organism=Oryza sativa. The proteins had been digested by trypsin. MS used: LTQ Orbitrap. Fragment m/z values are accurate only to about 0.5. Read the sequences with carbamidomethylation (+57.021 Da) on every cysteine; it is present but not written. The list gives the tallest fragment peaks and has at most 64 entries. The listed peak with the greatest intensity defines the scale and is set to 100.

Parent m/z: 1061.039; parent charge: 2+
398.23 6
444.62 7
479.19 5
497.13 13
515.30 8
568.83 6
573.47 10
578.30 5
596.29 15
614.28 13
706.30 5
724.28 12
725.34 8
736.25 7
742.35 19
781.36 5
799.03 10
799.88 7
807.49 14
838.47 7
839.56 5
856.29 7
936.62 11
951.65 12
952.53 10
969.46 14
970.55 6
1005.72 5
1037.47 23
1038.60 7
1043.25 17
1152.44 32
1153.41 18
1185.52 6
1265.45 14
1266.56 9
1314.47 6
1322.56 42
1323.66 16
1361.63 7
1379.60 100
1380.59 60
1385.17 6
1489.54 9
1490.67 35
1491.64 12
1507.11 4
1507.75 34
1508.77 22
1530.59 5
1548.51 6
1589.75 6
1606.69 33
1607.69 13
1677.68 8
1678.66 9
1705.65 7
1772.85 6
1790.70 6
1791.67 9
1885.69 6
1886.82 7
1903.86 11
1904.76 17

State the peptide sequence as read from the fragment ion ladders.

A precursor at m/z 1061.039 with charge 2+ means a neutral mass of 2120.063 Da.

From a start of water plus a proton (19.018), the y ions read from the C-terminal end:
y 573.47: +554.45 = an unassigned stretch
y 736.25: +162.78 = Y
y 807.49: +71.24 = A
y 936.62: +129.13 = E
y 1037.47: +100.85 = T
y 1152.44: +114.97 = D
y 1265.45: +113.01 = L/I
y 1322.56: +57.11 = G
y 1379.60: +57.04 = G
y 1507.75: +128.15 = K/Q
y 1606.69: +98.94 = V
y 1705.65: +98.96 = V
Delta (MH+ - last y): 415.42 = an unassigned stretch

b ladder as read from the N-terminus, with a proton (1.007) as the base:
b 515.30: +514.29 = an unassigned stretch
b 614.28: +98.98 = V
b 742.35: +128.07 = K/Q
b 856.29: +113.94 = perhaps N, or G + G
b 969.46: +113.17 = L/I
b 1185.52: +216.06 = maybe D + T, or E + S; order not shown
b 1314.47: +128.95 = E
b 1548.51: +234.04 = maybe A + Y, or F + S, or H + P, or M(+15.99) + S; order not shown
b 1677.68: +129.17 = E
b 1790.70: +113.02 = L/I
b 1903.86: +113.16 = L/I
The last b ion falls 199.20 short of MH+ minus water, which corresponds to maybe A + K/Q; order not shown

Partial sequence: (415.42 Da)VV(K/Q)GGLDTEAYELL(199.20 Da). L = Leu or Ile.

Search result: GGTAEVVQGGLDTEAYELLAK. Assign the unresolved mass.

GGTAE accounts for the 415.42 gap (calc. 415.170).
AK accounts for the 199.20 gap (calc. 199.132).
The whole peptide comes to 2120.064 Da, against 2120.063 measured.

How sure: 0.99
Interpreted peaks:
b5-H2O	398.23
b6-H2O	497.13
b6	515.30
y5	573.47
b7-H2O	596.29
b7	614.28
b8-H2O	724.28
y6	736.25
b8	742.35
b9-H2O	781.36
y7	807.49
b10-H2O	838.47
b10	856.29
y8	936.62
b11	969.46
b11 13C	970.55
y9	1037.47
y9 13C	1038.60
y10	1152.44
y10 13C	1153.41
b13	1185.52
y11	1265.45
y11 13C	1266.56
b14	1314.47
y12	1322.56
y12 13C	1323.66
y13-H2O	1361.63
y13	1379.60
y13 13C	1380.59
y14-NH3	1490.67
y14-NH3 13C	1491.64
y14	1507.75
y14 13C	1508.77
b16-H2O	1530.59
b16	1548.51
y15-NH3	1589.75
y15	1606.69
y15 13C	1607.69
b17	1677.68
b17 13C	1678.66
y16	1705.65
b18-H2O	1772.85
b18	1790.70
b19-H2O	1885.69
b19	1903.86